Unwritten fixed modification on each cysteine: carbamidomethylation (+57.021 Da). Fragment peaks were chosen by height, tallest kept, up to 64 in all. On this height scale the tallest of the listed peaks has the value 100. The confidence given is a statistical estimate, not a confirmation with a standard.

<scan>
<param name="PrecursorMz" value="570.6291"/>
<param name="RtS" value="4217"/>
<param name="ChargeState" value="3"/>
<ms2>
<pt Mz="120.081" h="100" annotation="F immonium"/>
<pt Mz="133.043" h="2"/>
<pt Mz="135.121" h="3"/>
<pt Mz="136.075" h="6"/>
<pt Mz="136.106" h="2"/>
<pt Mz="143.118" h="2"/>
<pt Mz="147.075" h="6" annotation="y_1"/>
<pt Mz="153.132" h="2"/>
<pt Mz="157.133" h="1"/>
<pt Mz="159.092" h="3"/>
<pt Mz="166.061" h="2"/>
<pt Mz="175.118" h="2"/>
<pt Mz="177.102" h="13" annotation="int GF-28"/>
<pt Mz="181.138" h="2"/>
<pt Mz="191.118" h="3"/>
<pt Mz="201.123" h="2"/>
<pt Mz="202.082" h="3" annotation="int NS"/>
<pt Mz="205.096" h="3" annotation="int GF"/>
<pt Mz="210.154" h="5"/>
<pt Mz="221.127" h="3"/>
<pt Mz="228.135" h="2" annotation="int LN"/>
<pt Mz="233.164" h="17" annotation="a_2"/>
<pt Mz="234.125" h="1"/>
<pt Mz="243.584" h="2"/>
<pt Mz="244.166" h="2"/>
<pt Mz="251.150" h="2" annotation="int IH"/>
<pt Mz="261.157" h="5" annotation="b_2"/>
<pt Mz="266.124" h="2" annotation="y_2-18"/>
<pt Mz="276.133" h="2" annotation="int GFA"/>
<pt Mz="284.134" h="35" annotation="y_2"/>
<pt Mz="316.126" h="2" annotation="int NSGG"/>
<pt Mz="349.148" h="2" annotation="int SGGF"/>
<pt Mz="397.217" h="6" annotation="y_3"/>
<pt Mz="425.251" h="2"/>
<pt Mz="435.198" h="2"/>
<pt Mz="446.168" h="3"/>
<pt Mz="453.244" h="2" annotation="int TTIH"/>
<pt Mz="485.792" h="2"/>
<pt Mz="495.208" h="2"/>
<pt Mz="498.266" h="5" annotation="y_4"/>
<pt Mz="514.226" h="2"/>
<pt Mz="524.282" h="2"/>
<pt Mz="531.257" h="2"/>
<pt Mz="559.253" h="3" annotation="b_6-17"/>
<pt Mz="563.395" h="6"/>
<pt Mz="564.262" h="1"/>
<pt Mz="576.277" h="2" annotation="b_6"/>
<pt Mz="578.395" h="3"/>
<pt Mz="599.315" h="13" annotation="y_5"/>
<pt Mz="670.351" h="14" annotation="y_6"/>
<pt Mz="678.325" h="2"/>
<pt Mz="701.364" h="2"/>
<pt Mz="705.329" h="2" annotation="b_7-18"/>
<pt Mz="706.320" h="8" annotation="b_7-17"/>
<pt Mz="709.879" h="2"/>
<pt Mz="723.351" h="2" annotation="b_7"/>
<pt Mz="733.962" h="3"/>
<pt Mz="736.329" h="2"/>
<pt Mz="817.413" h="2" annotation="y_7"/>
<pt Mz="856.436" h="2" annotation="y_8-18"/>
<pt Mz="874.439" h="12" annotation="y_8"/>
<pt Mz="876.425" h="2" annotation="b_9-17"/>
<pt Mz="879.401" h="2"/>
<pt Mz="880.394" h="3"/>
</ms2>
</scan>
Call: FLNSGGFIGFATTIHQ
P(correct): 99%
Mods: none
Matched intensity: 76%
Cleavages seen: 11 of 15
Source protein: Multifunctional procollagen lysine hydroxylase and glycosyltransferase LH3 (PLOD3, O60568)
Residues: 163-178
Species: Homo sapiens
Observed mass: 1708.865 Da
Order taken from the database: F1-L2, N3-G6

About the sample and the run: The sample under study is from Homo sapiens. Fragmentation was done with HCD.